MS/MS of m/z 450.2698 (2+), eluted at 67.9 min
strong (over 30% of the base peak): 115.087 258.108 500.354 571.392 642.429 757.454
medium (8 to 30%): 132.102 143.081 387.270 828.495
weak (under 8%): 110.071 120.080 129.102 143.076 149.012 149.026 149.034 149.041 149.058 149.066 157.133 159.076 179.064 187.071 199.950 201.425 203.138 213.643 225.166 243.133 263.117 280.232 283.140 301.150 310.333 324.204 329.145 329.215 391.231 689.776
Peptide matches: {"AADAALRVL": "confident"}
Mods: none | Precursor error: +1.6 ppm | Cleavages seen: 7 of 8 | Species: Homo sapiens
Interpreted peaks: 132.10 [y1 +L], 387.27 [y3 +RV], 500.35 [y4 +L], 571.39 [y5 +A], 642.43 [y6 +A], 757.45 [y7 +D], 828.50 [y8 +A], 143.08 [b2 +AA], 258.11 [b3 +D], 329.15 [b4 +A], 115.09 [a2], 301.15 [a4], 159.08 [AD-CO internal], 187.07 [AD internal]

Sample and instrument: The sample analysed here came from Homo sapiens. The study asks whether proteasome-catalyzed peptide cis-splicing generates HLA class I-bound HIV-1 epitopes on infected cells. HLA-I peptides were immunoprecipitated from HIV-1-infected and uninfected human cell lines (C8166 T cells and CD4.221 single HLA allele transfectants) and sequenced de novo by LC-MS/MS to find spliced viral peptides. Sample conditions: strain: CD4.221 HLA-C*03:03 transfectant; material: B cell line cells; treatment: HIV-1 NL4-3 infection; extract: HLA class I-bound peptides (W6/32 immunoprecipitation). No digest: the peptides were measured without adding a protease. Which instrument? Orbitrap Fusion Lumos.